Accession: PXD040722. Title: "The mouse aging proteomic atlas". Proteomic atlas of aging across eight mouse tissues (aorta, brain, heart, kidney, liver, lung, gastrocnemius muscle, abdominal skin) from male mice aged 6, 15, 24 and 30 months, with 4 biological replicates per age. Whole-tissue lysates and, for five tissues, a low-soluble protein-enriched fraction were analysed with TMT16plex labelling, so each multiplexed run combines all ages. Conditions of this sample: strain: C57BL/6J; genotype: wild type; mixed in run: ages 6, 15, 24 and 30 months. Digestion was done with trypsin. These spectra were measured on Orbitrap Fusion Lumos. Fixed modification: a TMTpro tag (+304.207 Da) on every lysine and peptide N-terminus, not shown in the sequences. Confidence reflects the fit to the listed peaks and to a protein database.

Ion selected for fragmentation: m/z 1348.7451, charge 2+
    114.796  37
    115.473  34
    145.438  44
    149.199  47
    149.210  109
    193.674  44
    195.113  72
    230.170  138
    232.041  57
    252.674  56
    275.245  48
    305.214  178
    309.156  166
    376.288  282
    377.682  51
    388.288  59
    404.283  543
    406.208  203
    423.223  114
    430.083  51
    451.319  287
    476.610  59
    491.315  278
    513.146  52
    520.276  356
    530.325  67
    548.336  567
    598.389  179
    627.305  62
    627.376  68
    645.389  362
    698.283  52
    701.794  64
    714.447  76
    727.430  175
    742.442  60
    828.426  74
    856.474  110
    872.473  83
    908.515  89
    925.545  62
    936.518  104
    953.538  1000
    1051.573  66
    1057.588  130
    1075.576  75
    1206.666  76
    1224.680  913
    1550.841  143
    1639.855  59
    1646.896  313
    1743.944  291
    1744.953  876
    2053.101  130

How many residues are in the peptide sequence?
20 residues long.

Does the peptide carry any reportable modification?
Modifications to report: none.

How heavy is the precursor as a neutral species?
Result 2695.476 Da; calc: (m/z − 1.00728) × 2.

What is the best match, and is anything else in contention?
VSGPPPNPPPIDPASLEEFK, 99%

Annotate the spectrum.
internal PP = 195.113, whole tag = 305.214, internal PPN = 309.156, a1+ = 376.288, b1+ = 404.283, internal PPPN = 406.208, internal PPID = 423.223, y1+ = 451.319, b2+ = 491.315, internal PPPID = 520.276, b3-H2O+ = 530.325, b3+ = 548.336, y2+ = 598.389, b4-H2O+ = 627.376, b4+ = 645.389, a5+ = 714.447, y3+ = 727.430, b5+ = 742.442, y4+ = 856.474, y13++ = 872.473, a7+ = 925.545, b7-NH3+ = 936.518, b7+ = 953.538, y8-H2O+ = 1206.666, y8+ = 1224.680, y12+ = 1646.896, y13+ = 1743.944

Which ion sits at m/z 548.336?
The ion b3+ gives the peak at m/z 548.336; it corresponds to the first 3 residues (VSG), charge 1+.

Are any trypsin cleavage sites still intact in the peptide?
Zero missed sites.

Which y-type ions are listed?
y1, y2, y3, y4, y8, y12 and y13.